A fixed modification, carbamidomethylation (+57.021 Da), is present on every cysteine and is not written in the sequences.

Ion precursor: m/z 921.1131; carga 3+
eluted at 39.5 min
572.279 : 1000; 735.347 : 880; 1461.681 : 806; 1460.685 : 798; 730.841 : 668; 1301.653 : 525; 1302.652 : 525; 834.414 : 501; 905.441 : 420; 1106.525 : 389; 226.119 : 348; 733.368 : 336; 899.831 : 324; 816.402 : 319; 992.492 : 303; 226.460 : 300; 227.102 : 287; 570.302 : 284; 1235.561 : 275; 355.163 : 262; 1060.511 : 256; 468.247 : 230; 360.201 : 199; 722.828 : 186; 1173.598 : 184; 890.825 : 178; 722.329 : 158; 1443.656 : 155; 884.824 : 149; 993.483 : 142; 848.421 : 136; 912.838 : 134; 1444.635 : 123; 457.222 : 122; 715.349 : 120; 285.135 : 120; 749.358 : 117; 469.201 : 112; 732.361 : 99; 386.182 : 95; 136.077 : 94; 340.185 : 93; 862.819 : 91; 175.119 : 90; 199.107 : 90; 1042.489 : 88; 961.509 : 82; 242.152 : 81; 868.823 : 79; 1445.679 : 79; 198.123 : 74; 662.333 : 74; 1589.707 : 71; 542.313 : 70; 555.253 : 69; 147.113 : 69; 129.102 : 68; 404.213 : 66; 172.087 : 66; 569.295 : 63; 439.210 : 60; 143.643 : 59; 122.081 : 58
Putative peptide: FHTALYTPELQPQENSGIYPDNAR
Conf.: high
Monoisotopic mass: 2760.3144 Da
Matched intensity: 82%
Cleavages seen: 18 of 23
Residues whose order the peaks leave open: F1-H2, P8-E9, P12-Q13, P20-D21, N22-A23
Peaks accounted for: {"175.119": "y1", "360.201": "y3", "572.279": "y5", "735.347": "y6", "848.421": "y7", "905.441": "y8", "992.492": "y9", "1106.525": "y10", "1235.561": "y11", "1460.685": "y13", "730.841": "y13++", "285.135": "b2", "386.182": "b3", "457.222": "b4", "570.302": "b5", "733.368": "b6", "834.414": "b7", "1060.511": "b9", "1173.598": "b10", "1301.653": "b11", "172.087": "y3-NH3++", "555.253": "y5-NH3", "1443.656": "y13-NH3", "722.329": "y13-NH3++", "439.210": "b4-H2O", "715.349": "b6-H2O", "816.402": "b7-H2O", "1042.489": "b9-H2O", "542.313": "a5", "198.123": "internal-QP-CO", "199.107": "internal-TP", "226.119": "internal-QP", "227.102": "internal-PE", "242.152": "internal-LQ", "340.185": "internal-PEL", "355.163": "internal-PQE", "468.247": "internal-PELQ", "136.077": "imm(Y)", "722.828": "y13-NH3++ isotope", "1302.652": "b11 isotope", "1461.681": "y13 isotope"}

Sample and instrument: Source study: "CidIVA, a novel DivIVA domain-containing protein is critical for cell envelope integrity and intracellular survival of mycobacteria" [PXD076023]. The study examines the function of DivIVA-domain proteins of Mycobacterium smegmatis, here the interaction partners of Msm5083 in lipid biogenesis. Anti-FLAG immunoprecipitates from a strain expressing 3XFLAG-tagged Msm5083 and from a control strain carrying the empty 3XFLAG vector, both grown 12 h, were compared in four biological replicates each. The protein sample was treated with trypsin for digestion. Spectra were acquired by HCD fragmentation; the instrument was orbitrap.